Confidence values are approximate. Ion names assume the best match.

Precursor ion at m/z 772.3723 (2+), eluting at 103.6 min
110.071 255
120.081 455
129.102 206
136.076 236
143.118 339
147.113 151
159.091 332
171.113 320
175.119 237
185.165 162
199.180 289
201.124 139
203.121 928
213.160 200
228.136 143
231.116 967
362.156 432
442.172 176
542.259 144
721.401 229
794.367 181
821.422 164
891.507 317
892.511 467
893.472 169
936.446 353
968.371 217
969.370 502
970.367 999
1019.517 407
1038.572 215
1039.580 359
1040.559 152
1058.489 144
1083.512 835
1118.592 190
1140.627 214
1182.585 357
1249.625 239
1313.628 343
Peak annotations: {"y1": 175.12, "y7": 821.42, "y8": 936.45, "y9": 1083.51, "y9^2": 542.26, "y10": 1182.59, "y11": 1313.63, "b2": 231.12, "b3": 362.16, "y9-CH4SO": 1019.52, "y10-CH4SO": 1118.59, "y11-CH4SO": 1249.63, "a2": 203.12, "immonium F": 120.08}
Proposed peptide: MVMVFDM[+15.9949]EGLSLR 99%
Mods: oxidation on M7
Formula: C66H110N16O20S3
Mass error: +3.6 ppm
Bonds covered: 6 of 12

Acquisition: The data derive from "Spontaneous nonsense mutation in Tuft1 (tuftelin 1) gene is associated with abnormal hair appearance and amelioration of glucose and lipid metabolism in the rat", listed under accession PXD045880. The biological material was derived from Rattus norvegicus. Experimental condition: strain: BXH6 recombinant inbred; material: liver; genotype: wild type. Proteolysis: trypsin. These are HCD spectra acquired on Orbitrap Exploris 480.